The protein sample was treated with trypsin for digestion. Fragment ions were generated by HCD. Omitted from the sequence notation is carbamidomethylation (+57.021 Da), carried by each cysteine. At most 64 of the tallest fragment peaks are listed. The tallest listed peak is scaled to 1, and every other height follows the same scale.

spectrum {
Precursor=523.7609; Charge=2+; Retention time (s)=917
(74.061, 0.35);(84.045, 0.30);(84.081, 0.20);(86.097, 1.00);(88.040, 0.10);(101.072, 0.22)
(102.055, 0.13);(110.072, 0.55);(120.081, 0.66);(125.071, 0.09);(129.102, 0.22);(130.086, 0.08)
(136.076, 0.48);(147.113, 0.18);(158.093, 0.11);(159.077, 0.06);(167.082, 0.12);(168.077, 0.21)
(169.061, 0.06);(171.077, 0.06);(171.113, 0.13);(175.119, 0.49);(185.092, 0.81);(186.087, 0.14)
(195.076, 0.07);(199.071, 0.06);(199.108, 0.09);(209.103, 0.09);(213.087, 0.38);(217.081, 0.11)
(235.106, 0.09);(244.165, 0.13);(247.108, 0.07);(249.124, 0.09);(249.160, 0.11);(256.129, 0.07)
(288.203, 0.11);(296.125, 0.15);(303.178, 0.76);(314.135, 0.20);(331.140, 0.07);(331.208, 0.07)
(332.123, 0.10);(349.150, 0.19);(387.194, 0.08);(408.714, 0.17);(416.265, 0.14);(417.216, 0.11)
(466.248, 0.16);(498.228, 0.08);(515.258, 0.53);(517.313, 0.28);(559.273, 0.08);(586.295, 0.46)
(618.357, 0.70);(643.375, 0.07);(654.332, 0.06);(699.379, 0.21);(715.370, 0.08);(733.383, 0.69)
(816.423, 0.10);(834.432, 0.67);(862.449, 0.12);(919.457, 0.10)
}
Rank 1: DPTDTTQIR 0.99
Molecular formula: C42H71N13O18; Precursor mass error: +3.1 ppm; Matched intensity: 52%; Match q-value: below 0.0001; Neutral mass: 1045.507 Da; Order not shown by the fragments: none
Fragment ions: 86.097: imm. L/I, 185.092: a_2, 618.357: y_5, 733.383: y_6, 834.432: y_7, 175.119: y_1, 213.087: b_2, 74.061: imm. T, 84.045: imm. Q-NH3, 517.313: y_4, 101.072: imm. Q, 314.135: b_3, 408.714: y_7-H2O^2, 466.248: y_8^2, 296.125: b_3-H2O, 416.265: y_3, 171.113: internal-PT-CO, 288.203: y_2, 217.081: internal-TD, 158.093: y_1-NH3, 816.423: y_7-H2O, 88.040: a_1, 199.108: internal-PT, 715.370: y_6-H2O, 195.076: b_2-H2O, 199.071: internal-TD-H2O